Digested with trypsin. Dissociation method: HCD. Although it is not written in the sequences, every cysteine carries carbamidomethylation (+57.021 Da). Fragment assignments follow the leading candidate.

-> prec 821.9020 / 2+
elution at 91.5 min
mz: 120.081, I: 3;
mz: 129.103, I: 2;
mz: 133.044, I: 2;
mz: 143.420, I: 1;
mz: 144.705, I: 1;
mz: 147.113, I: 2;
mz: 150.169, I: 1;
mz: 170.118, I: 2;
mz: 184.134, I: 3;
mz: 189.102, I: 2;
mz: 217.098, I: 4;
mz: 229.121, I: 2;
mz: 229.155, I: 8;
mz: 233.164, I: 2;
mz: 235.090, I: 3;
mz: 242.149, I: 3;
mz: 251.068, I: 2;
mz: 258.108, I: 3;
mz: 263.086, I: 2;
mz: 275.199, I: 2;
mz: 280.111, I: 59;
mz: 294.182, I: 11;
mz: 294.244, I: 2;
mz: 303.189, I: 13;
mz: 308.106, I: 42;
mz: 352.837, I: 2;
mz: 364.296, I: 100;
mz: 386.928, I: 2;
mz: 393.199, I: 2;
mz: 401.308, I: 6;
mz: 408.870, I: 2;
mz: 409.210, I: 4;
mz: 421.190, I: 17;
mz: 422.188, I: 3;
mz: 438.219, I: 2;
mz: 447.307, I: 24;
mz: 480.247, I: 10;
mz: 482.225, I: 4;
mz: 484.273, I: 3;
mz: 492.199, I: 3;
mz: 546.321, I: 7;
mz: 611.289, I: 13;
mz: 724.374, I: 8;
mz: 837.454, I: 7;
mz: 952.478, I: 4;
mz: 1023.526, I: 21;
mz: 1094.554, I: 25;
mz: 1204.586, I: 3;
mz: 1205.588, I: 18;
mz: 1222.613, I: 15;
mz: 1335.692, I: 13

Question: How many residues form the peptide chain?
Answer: 14 residues in total.

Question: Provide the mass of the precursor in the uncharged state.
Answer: 1641.789 Da. Working: subtract the proton mass 1.00728 from the m/z, then multiply by 2.

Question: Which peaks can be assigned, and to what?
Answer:
m/z 120.08: imm. F
m/z 129.10: y1-H2O
m/z 133.04: a1
m/z 147.11: y1
m/z 229.12: int. DL
m/z 242.15: int. IQ
m/z 258.11: int. AAD
m/z 280.11: a2
m/z 294.18: y2
m/z 308.11: b2
m/z 393.20: a3
m/z 409.21: y3
m/z 421.19: b3
m/z 480.25: y4
m/z 611.29: y5
m/z 724.37: y6
m/z 837.45: y7
m/z 952.48: y8
m/z 1023.53: y9
m/z 1094.55: y10
m/z 1205.59: y11-NH3
m/z 1222.61: y11
m/z 1335.69: y12

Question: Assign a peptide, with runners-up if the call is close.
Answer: CFIQAADLLMADFK (confident, 99%)

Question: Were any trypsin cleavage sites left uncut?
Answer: Count: 0.

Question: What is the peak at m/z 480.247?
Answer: The ion y4 gives the peak at m/z 480.247; it corresponds to the last 4 residues (ADFK), charge 1+.

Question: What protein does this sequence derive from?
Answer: E3 ubiquitin-protein ligase RNF216 (RNF216, Q9NWF9), residues 370 to 383.